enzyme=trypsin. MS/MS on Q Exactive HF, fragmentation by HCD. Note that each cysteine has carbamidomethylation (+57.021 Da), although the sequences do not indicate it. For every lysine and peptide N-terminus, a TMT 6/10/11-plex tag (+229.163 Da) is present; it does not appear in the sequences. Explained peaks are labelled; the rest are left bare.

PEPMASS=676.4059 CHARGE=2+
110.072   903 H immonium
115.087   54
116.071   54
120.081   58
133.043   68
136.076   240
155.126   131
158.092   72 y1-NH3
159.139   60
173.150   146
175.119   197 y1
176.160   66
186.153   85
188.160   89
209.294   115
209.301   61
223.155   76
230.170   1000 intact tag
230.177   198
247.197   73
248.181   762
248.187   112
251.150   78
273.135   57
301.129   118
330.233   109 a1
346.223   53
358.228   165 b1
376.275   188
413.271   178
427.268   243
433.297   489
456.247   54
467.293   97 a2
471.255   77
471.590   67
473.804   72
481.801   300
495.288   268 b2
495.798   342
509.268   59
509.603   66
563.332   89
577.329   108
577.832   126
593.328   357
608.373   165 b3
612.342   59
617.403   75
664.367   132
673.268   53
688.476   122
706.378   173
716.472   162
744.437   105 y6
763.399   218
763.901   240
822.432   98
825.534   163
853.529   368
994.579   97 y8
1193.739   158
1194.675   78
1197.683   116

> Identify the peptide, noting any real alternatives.
#1 QHLLSLQQR (prob. 90%)

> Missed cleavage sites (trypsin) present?
The peptide contains none.

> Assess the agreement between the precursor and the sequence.
Compared with the calculated m/z (676.4040), the error amounts to +2.8 ppm.

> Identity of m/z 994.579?
Peak at m/z 994.579, assigned y8: the last 8 residues (HLLSLQQR), charge 1+.